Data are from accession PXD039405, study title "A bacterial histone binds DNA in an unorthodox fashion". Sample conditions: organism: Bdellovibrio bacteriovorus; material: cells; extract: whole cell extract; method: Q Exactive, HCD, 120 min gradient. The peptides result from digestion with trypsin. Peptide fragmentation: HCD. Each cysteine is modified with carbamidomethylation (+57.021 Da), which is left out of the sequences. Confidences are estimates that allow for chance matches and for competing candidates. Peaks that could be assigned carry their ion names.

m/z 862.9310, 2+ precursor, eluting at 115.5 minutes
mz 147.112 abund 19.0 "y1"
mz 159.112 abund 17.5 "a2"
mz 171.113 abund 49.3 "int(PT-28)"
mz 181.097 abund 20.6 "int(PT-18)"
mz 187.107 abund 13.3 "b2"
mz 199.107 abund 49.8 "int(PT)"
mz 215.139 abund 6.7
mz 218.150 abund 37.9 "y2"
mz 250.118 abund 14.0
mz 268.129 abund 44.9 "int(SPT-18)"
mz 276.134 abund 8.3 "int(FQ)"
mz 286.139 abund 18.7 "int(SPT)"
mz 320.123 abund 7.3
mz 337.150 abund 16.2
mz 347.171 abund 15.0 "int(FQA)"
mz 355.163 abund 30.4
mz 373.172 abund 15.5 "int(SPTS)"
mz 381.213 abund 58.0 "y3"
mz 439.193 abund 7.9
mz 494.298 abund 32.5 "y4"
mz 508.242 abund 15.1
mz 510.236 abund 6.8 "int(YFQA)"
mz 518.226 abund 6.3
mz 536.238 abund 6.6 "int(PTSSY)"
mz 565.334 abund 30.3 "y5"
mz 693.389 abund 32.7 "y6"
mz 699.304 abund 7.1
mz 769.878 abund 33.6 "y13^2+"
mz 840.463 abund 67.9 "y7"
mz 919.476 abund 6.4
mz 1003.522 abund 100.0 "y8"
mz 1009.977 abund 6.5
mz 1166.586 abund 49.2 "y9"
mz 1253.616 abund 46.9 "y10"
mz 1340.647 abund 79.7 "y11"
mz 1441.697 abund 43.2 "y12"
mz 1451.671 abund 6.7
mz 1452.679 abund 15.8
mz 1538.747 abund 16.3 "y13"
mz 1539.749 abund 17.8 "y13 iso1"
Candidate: VSPTSSYYFQALYAK
How sure: 99%
Other candidates: none
Theoretical neutral mass: 1723.8457 Da; Error: +1.0 ppm; Intensity explained: 86%; Bond coverage: 13 of 14; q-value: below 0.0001; Source protein: Tetratricopeptide repeat protein (B9G79_14350, A0A1Z3NB19); Protein's organism: Bdellovibrio bacteriovorus